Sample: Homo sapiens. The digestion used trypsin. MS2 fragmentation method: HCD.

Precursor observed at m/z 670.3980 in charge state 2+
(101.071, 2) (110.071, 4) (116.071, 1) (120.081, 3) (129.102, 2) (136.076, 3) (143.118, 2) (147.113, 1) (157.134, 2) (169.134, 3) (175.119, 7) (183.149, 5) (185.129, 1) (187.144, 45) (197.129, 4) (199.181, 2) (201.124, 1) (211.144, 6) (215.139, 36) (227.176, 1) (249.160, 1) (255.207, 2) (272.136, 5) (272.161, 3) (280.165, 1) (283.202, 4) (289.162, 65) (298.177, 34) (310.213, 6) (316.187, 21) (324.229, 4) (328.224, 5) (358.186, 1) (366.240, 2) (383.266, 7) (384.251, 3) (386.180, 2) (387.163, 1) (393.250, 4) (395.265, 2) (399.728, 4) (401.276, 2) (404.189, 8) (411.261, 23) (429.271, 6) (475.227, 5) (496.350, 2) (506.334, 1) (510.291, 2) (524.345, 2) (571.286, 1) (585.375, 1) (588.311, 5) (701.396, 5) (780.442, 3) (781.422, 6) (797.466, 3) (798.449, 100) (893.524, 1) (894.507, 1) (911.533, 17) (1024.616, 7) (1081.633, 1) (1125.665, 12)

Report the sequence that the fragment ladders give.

The precursor's neutral mass is 1338.781 Da, given m/z 670.3980 and charge 2+.

y series (read from the C-terminus; start 19.018, water plus a proton):
y1 175.119: +156.101 = R
y2 289.162: +114.043 = N
y3 404.189: +115.027 = tentatively D
y4 475.227: +71.038 = A
y5 588.311: +113.084 = L/I
y6 701.396: +113.085 = L/I
y7 798.449: +97.053 = P
y8 911.533: +113.084 = L/I
y9 1024.616: +113.083 = L/I
y10 1125.665: +101.049 = T
Subtract the last y ion from the whole peptide (MH+): 214.12 = possibly L/I + T (order not shown)

The b ladder begins at 1.007 (a proton) and is read from the N-terminus:
b2 215.139: +214.132 = possibly L/I + T (order not shown)
b3 316.187: +101.048 = T
b4 429.271: +113.084 = L/I

Together the steps give (214.132 Da)TLLPLLA(115.027 Da)NR, with each open stretch written as its mass. I and L are not distinguished.

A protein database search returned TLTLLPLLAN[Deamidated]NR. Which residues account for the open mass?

214.132 Da is TL, whose residues add up to 214.132.
115.027 Da is N[Deamidated], whose residues add up to 115.027.
Whole peptide: calculated 1338.787 Da, measured 1338.781.

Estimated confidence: 99%
Explained peaks: 157.134: internal LA-CO, 175.119: y(1)+, 183.149: internal LP-CO, 185.129: internal LA, 187.144: a(2)+, 197.129: b(2)-H2O+, 199.181: internal LL-CO, 211.144: internal LP, 215.139: b(2)+, 227.176: internal LL, 272.136: y(2)-NH3+, 289.162: y(2)+, 298.177: b(3)-H2O+, 310.213: internal LTL-H2O, 316.187: b(3)+, 324.229: internal LLP, 328.224: internal LTL, 386.180: y(3)-H2O+, 387.163: y(3)-NH3+, 395.265: internal PLLA, 399.728: y(7)++, 401.276: a(4)+, 404.189: y(3)+, 411.261: b(4)-H2O+, 429.271: b(4)+, 475.227: y(4)+, 510.291: internal PLLAN[Deamidated], 524.345: b(5)-H2O+, 571.286: y(5)-NH3+, 588.311: y(5)+, 701.396: y(6)+, 781.422: y(7)-NH3+, 798.449: y(7)+, 894.507: y(8)-NH3+, 911.533: y(8)+, 1024.616: y(9)+, 1125.665: y(10)+